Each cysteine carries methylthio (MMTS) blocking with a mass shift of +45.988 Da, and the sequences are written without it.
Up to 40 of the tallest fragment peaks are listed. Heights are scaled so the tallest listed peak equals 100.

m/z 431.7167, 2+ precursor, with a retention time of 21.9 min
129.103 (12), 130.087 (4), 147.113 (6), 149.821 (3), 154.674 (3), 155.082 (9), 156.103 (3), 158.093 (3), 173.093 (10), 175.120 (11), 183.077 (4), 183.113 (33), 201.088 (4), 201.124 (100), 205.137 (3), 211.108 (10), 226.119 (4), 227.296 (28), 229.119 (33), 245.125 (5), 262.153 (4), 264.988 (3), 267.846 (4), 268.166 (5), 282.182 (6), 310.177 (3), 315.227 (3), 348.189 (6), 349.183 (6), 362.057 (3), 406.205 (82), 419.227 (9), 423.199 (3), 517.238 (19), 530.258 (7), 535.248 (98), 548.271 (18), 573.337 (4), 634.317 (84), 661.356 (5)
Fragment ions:
y_1 175.120
y_2 262.153
y_3 349.183
y_4 406.205
y_5 535.248
y_6 634.317
b_2 229.119
y_1-NH3 158.093
y_2-NH3 245.125
y_5-H2O 517.238
b_2-H2O 211.108
b_3-H2O 310.177
a_2 201.124
Top hit: EVVEGSSR (confidence 99%)
Modifications: none
Elemental formula: C34H59N11O15
Precursor error: -0.4 ppm

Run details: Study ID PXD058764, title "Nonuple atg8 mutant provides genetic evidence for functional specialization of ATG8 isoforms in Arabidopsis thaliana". organism=Arabidopsis thaliana. Recorded for this sample: strain: Col-0; material: seedlings, 7-day-old; extract: streptavidin pull-down of biotinylated proteins, on-bead trypsin digest. Protein cleavage by trypsin. Instrument = Orbitrap Exploris 480; fragmentation = HCD.